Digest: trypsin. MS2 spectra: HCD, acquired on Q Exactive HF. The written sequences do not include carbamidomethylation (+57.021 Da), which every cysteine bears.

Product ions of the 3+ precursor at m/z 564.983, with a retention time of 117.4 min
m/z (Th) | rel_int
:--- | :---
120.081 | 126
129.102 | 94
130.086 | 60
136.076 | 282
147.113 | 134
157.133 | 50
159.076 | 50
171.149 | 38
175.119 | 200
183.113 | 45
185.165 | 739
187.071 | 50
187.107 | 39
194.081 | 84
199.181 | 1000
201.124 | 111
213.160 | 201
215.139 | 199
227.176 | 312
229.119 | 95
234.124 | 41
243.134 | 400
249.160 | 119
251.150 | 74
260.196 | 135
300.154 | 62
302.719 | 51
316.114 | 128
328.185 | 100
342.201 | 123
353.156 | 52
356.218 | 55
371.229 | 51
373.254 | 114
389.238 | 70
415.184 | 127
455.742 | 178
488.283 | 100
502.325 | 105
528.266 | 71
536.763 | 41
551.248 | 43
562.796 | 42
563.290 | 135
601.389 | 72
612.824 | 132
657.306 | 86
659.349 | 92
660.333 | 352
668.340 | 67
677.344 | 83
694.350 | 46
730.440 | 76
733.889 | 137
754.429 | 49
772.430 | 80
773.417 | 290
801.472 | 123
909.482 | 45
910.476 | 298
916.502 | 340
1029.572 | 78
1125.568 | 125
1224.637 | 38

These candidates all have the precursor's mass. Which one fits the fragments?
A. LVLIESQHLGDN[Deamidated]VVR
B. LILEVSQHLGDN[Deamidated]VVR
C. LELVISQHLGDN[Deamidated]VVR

(B)

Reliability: 98%
Assignments: 175.119 (y1), 199.181 (a2), 227.176 (b2), 342.201 (int. LEV), 353.156 (int. SQH), 356.218 (int. ILE), 373.254 (y3), 455.742 (y8++), 488.283 (y4), 563.290 (y10++), 612.824 (y11++), 660.333 (y6), 668.340 (y12-H2O++), 677.344 (y12++), 733.889 (y13++), 773.417 (y7), 910.476 (y8), 1125.568 (y10), 1224.637 (y11)